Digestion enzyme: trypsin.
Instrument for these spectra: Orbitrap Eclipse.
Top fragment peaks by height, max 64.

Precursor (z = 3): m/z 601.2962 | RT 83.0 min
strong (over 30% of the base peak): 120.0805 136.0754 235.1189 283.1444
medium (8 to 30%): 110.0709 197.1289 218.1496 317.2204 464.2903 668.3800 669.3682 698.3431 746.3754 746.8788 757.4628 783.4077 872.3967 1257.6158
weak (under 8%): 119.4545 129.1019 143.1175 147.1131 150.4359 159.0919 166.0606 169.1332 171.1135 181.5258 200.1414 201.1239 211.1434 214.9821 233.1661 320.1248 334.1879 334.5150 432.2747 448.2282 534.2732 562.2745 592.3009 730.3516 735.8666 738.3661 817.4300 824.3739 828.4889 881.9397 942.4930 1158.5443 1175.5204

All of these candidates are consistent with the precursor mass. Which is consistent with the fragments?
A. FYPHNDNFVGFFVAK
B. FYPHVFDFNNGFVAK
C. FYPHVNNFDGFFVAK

Option: C; peptide: FYPHVNNFDGFFVAK. Matched b and y ions per candidate: 7 for A, 7 for B and 10 for C.

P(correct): 99%
Matched peaks: 120.08 imm(F) | 136.08 imm(Y) | 283.14 a2 | 235.12 PH internal | 746.88 y13^2 M+1 | 783.41 y7 | 668.38 y6 | 218.15 y2 | 746.38 y13^2 | 464.29 y4 | 110.07 imm(H) | 317.22 y3 | 872.40 b7 | 1257.62 y11 | 1158.54 y10 | 129.10 y1-H2O | 143.12 VA-CO internal | 562.27 PHVNN internal | 334.19 PHV internal | 147.11 y1 | 320.12 FDG internal | 171.11 VA internal | 448.23 PHVN internal | 201.12 y2-NH3 | 200.14 y2-H2O